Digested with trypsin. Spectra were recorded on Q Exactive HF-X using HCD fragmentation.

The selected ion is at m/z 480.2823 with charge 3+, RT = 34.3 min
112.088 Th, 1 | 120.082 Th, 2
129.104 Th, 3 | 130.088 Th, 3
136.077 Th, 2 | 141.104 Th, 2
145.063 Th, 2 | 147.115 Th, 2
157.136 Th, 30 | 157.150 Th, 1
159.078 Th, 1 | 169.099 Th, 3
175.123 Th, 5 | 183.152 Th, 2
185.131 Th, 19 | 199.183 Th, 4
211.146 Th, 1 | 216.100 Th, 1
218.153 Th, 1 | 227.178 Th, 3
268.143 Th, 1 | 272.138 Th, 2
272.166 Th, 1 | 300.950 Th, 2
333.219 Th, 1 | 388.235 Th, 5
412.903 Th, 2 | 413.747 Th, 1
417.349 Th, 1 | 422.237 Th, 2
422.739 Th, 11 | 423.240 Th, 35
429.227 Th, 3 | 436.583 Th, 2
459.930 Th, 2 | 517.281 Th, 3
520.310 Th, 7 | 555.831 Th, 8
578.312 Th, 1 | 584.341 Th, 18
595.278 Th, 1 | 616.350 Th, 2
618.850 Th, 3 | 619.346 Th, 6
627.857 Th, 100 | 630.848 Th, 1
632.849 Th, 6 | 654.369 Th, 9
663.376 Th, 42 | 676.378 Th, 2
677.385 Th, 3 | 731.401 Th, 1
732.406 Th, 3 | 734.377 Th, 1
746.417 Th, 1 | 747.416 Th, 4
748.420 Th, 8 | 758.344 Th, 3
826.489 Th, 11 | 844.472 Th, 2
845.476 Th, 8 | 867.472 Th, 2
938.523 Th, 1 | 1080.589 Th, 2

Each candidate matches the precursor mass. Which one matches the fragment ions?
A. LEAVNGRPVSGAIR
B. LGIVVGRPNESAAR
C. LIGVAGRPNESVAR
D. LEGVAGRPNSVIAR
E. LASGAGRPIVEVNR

LASGAGRPIVEVNR, labeled E.

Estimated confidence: 99%
Marked peaks: 112.088 [R-NH3 immonium]; 145.063 [int. SG]; 157.136 [a2]; 159.078 [int. AS]; 175.123 [y1]; 183.152 [int. PI-CO]; 185.131 [b2]; 211.146 [int. PI]; 216.100 [int. ASG]; 272.138 [y2-NH3]; 272.166 [b3]; 388.235 [y3]; 413.747 [y7²⁺]; 517.281 [y4]; 520.310 [y9²⁺]; 555.831 [y10²⁺]; 584.341 [y11²⁺]; 616.350 [y5]; 618.850 [y12-H2O²⁺]; 619.346 [y12-NH3²⁺]; 627.857 [y12²⁺]; 654.369 [y13-H2O²⁺]; 663.376 [y13²⁺]; 826.489 [y7]